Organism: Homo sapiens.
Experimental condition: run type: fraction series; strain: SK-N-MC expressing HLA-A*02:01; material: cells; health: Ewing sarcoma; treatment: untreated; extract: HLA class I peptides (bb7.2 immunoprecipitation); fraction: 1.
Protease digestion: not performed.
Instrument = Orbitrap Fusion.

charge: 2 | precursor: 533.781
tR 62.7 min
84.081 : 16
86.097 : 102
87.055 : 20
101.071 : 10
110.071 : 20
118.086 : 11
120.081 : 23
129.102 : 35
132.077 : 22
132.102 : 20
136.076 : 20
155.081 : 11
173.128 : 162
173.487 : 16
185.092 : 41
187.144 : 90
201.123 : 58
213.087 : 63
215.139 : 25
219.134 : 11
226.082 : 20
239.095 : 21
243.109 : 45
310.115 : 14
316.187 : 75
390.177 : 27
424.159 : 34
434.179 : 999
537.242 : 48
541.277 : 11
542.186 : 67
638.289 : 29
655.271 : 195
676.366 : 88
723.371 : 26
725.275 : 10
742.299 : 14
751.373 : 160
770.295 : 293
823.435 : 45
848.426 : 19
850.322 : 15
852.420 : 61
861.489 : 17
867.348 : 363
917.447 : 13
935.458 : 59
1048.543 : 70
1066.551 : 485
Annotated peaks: 86.097 (imm(L/I)) | 87.055 (imm(N)) | 110.071 (imm(H)) | 132.102 (y1) | 187.144 (a2) | 201.123 (y2-H2O) | 215.139 (b2) | 219.134 (y2) | 316.187 (y3) | 638.289 (b6) | 751.373 (b7) | 848.426 (b8) | 852.420 (y8) | 917.447 (b9-H2O) | 935.458 (b9) | 1066.551 (prec)
Possible sequences: {"TLDGHNLPSL": 0.99}
Modifications: none
Elemental formula: C46H75N13O16
Monoisotopic mass: 1065.5455 Da
Share of listed intensity explained: 30%
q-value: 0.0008
From protein: Chitobiosyldiphosphodolichol beta-mannosyltransferase (ALG1, Q9BT22)
Taxon: Homo sapiens
Residues whose order the peaks leave open: T1-L2, D3-N6